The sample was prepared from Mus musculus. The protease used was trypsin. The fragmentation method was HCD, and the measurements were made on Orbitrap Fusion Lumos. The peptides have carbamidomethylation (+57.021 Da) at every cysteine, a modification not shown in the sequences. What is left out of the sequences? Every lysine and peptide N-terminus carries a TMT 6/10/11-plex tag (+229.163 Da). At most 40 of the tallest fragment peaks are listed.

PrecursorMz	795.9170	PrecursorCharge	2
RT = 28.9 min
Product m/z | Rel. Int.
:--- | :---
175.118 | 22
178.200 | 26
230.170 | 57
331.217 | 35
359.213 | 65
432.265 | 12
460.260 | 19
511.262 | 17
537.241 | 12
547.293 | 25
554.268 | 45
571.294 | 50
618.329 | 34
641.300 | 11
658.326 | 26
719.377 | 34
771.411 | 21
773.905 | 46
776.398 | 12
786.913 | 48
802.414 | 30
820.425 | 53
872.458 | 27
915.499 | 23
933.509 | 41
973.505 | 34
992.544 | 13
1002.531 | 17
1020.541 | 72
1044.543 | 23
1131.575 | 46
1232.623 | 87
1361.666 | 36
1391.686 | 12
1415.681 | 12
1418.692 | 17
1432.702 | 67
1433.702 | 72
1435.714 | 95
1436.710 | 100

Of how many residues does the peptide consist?
Residues: 14.

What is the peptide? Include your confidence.
ETSATTLSPGAGNR (confidence 0.99)

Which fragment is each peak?
y1 175.118; tag ion 230.170; a1 331.217; b1 359.213; a2 432.265; b2 460.260; b3 547.293; y6-17 554.268; y6 571.294; b4 618.329; y7-17 641.300; y7 658.326; b5 719.377; y8 771.411; parent-18^2 786.913; b6-18 802.414; b6 820.425; y9 872.458; b7-18 915.499; b7 933.509; y10 973.505; a8 992.544; b8-18 1002.531; b8 1020.541; y11 1044.543; y12 1131.575; y13 1232.623

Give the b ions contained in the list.
b1, b2, b3, b4, b5, b6, b7 and b8.

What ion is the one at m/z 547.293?
Identity of m/z 547.293: b3 - the first 3 residues (ETS), charge 1+.

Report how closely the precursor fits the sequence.
The theoretical value, m/z 795.9179, yields a relative error of -1.1 ppm.

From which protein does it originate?
Testis-expressed protein 264 homolog (Tex264, E9Q137), residues 236 to 249.